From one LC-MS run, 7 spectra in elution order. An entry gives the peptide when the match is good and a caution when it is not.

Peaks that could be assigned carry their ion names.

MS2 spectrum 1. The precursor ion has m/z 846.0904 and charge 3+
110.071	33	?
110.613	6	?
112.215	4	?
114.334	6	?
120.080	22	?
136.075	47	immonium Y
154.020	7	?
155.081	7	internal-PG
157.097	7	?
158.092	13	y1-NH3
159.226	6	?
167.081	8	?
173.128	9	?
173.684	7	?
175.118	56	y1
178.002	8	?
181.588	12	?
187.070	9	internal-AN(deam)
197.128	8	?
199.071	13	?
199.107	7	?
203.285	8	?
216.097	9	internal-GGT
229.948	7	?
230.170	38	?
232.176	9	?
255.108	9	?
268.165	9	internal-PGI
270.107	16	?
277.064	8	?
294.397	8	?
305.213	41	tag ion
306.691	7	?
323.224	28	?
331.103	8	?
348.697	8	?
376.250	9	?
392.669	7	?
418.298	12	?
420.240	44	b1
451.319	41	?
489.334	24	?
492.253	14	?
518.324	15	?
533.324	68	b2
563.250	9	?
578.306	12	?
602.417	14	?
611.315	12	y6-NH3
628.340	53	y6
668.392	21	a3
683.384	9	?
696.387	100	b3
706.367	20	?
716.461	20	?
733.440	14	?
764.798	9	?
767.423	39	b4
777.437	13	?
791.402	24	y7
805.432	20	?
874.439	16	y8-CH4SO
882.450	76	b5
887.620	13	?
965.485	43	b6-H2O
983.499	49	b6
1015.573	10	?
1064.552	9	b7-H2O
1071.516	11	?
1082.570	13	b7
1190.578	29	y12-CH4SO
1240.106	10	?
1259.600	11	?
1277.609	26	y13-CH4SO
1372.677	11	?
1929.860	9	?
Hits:
1) (tmtpro)-DLYAN(deam)TVLSGGTTM(ox)YPGIADR 50%
2) (tmtpro)-DLYAN(deam)TVLSGGTTM(ox)YPGLADR 50%
The I/L forms fit the peaks equally well.
Precursor neutral mass: 2535.249 Da

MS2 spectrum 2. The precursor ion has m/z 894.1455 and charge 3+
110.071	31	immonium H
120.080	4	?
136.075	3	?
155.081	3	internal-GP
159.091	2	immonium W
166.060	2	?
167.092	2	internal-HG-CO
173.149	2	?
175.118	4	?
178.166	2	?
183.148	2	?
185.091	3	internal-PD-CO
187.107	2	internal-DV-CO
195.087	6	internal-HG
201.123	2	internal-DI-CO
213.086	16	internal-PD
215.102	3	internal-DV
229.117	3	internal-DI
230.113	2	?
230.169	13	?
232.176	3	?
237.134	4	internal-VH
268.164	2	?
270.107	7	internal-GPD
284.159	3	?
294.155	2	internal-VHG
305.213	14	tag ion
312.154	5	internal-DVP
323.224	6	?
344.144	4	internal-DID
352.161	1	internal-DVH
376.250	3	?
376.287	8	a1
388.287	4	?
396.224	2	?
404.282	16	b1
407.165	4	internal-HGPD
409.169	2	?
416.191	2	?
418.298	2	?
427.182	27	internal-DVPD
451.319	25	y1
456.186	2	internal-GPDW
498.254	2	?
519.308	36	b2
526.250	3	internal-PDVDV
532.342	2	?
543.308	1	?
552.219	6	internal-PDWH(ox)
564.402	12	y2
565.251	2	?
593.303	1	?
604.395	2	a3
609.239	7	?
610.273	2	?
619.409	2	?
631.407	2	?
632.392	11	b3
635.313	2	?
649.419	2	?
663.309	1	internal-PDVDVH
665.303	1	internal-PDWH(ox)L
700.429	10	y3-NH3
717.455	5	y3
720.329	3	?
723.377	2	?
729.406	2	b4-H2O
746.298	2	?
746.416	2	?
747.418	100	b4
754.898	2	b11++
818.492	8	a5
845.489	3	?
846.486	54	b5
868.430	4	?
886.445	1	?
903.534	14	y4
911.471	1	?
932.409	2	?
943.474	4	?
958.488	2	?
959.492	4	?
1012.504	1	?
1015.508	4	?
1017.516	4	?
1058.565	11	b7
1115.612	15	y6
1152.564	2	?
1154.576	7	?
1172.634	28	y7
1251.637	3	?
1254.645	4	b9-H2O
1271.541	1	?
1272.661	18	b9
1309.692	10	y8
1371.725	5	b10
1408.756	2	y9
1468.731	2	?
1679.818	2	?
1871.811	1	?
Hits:
1) (tmtpro)-VDIDVPDVDVHGPDWH(ox)LK(tmtpro) 75%
2) something unlisted 25%
Precursor neutral mass: 2679.415 Da

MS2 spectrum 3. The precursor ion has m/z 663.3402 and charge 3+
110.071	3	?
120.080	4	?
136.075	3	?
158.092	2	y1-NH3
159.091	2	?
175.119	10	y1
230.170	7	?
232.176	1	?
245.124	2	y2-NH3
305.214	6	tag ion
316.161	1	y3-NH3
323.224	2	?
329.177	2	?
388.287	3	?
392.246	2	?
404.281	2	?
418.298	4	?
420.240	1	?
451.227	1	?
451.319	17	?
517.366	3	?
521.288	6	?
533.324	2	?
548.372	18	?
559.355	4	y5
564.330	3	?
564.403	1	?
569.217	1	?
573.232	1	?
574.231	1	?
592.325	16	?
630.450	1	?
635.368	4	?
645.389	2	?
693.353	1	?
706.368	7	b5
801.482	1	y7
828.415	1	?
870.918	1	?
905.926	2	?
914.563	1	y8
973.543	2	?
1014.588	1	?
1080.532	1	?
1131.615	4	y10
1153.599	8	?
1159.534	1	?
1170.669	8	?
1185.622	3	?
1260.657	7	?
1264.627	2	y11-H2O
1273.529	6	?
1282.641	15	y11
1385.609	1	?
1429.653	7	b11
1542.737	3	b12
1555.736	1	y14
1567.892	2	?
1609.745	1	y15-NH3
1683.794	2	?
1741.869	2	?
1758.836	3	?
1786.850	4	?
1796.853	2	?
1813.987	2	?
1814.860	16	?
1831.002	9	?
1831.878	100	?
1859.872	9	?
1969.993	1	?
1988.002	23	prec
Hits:
1) (tmtpro)-GAGTDEGC(cam)LIEILASR plus a sodium ion in place of a proton (+21.982 Da), site not determined 90%
Taxon: Mus musculus; Precursor neutral mass: 1986.999 Da

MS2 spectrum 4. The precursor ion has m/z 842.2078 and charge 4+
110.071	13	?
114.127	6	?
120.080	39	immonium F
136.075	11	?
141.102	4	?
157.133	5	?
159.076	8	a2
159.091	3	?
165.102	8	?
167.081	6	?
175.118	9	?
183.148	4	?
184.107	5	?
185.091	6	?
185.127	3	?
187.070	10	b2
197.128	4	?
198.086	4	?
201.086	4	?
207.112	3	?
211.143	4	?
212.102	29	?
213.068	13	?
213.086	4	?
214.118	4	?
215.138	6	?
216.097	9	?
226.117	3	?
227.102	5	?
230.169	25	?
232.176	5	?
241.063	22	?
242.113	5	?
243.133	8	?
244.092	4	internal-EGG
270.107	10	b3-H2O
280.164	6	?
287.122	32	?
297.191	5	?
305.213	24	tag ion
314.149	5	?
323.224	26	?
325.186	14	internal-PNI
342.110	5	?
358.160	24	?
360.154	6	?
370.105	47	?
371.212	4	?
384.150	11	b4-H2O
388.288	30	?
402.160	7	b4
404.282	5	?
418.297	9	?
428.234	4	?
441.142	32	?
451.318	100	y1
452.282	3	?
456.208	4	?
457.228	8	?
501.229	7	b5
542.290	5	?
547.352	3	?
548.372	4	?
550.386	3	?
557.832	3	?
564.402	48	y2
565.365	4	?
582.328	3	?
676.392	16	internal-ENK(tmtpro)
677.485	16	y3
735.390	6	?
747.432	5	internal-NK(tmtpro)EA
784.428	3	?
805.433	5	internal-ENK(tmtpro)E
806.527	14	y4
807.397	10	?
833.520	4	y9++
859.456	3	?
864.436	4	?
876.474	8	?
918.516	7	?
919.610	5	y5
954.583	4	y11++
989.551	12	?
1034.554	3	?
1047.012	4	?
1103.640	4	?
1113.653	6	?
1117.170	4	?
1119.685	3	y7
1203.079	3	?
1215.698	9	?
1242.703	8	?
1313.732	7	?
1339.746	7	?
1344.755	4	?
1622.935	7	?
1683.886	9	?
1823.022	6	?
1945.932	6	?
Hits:
1) DATNVGDEGGFAPNILENK(tmtpro)EALELLK(tmtpro) 90%
Molecular formula: C136[13C]14H243N33[15N]4O49; Bond coverage: 11 of 25; Taxon: Mus musculus; Precursor neutral mass: 3364.802 Da; Stretches of unproven order: D1-A2, T3-N4, G6-I15, L16-E17, N18-K19, E20-A21

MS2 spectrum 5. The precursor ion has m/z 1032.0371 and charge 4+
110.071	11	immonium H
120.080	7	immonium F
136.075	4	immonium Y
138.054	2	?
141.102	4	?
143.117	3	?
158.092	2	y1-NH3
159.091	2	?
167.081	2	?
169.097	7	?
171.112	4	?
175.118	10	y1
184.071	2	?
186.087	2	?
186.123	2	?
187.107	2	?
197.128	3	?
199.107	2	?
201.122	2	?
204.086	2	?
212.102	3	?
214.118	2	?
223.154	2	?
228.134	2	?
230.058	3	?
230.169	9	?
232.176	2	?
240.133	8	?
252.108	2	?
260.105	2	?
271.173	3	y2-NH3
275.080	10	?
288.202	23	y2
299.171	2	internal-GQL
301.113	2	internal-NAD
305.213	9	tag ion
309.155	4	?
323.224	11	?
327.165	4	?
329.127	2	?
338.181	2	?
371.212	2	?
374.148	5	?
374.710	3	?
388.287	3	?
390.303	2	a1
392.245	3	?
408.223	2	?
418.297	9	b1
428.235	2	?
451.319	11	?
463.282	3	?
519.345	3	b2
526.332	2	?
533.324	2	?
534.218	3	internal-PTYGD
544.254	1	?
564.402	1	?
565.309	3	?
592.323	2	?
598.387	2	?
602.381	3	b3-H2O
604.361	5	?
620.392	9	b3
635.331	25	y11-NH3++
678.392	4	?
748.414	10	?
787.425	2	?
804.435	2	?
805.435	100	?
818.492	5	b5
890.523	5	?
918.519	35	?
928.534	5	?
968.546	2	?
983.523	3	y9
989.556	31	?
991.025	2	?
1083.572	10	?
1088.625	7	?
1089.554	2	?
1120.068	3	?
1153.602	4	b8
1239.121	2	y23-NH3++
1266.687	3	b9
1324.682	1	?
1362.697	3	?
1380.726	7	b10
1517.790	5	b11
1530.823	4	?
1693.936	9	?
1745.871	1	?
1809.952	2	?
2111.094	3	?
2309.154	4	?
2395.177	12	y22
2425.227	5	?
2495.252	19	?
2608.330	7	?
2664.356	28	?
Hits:
1) (tmtpro)-LTTPTYGDLNHLVSATMSGVTTC(cam)LRFPGQLNADLR via the M+1 peak 90%
Molecular formula: C173[13C]7H292N48[15N]2O56S2; Bond coverage: 12 of 34; Precursor neutral mass: 4124.119 Da (M+1 peak); Stretches of unproven order: P4-T5, Y6-D8, L12-V13, S14-F26, P27-D33

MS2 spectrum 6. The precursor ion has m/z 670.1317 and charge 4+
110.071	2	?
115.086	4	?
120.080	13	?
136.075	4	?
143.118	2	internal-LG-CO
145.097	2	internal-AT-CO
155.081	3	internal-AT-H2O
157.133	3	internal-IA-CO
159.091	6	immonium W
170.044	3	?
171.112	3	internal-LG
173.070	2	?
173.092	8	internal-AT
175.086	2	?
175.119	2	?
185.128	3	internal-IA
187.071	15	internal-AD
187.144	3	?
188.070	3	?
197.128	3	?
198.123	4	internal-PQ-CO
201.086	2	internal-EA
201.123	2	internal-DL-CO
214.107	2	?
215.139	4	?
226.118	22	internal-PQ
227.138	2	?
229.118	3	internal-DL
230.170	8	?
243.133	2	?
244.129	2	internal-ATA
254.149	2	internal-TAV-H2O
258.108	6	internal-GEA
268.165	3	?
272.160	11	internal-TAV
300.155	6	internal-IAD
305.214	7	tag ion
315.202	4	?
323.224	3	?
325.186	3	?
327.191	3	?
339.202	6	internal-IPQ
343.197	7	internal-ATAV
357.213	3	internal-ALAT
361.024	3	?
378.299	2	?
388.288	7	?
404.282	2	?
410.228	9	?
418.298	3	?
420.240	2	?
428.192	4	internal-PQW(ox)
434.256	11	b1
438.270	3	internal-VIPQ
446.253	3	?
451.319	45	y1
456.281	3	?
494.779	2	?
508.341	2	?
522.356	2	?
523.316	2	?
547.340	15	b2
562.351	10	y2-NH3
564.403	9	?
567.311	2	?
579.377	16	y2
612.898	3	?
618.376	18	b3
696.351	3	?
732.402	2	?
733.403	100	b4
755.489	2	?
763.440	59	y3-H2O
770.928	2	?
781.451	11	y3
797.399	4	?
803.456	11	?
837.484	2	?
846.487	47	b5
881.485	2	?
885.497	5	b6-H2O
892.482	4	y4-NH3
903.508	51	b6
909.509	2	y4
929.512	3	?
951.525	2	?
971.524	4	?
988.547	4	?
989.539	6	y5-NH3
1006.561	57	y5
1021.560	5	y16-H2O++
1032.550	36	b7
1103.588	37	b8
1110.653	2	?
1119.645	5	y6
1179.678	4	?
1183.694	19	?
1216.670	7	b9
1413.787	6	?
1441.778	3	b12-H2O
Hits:
1) (tmtpro)-EIADLGEALATAVIPQW(ox)QK(tmtpro) 90%
Molecular formula: C109[13C]14H199N25[15N]4O36; Bond coverage: 15 of 18; Taxon: Mus musculus; Precursor neutral mass: 2676.498 Da; Stretches of unproven order: A10-V13

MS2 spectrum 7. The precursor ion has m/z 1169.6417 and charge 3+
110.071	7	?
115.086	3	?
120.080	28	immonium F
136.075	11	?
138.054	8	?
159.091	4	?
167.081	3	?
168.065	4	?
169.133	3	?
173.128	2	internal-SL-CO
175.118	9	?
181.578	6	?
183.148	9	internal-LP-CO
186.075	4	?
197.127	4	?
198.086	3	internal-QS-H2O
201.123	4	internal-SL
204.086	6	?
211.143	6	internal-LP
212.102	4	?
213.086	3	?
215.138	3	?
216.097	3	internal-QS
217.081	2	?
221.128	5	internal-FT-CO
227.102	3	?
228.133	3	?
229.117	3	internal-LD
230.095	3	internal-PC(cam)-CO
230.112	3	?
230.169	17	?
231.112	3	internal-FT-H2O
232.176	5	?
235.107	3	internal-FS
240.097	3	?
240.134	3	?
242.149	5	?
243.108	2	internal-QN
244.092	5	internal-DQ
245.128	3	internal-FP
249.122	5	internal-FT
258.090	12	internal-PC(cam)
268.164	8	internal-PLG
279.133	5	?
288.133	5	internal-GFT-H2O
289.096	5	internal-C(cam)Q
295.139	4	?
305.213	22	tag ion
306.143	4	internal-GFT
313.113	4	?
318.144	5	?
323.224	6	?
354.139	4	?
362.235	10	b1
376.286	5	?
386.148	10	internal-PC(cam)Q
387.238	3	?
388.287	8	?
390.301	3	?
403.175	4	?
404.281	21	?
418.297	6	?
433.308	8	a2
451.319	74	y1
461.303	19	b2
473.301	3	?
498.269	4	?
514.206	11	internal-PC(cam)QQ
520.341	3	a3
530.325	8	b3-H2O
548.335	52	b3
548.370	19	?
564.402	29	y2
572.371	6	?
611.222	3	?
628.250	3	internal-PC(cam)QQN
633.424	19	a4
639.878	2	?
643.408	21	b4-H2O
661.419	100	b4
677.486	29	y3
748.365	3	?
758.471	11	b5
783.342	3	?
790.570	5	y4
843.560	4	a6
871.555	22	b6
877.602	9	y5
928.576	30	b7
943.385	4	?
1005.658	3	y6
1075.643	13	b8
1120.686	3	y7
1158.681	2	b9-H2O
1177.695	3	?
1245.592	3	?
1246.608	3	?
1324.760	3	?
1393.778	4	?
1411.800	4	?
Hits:
1) (tmtpro)-GVSLPLGFTFSFPC(cam)QQNSLDQSILLK(tmtpro) via the M+2 peak 98%
Molecular formula: C148[13C]14H256N34[15N]4O45S; Bond coverage: 15 of 25; Taxon: Mus musculus; Precursor neutral mass: 3505.903 Da (M+2 peak); Stretches of unproven order: T9-L19

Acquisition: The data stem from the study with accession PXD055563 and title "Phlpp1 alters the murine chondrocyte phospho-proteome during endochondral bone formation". Sampled organism(s): Mus musculus. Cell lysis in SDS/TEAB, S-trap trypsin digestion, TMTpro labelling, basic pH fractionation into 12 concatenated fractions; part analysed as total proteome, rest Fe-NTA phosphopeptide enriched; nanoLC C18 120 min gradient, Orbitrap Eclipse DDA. Recorded for this sample: material: chondrocytes; extract: total protein (unenriched); fraction: 11. Protein digestion was performed with trypsin.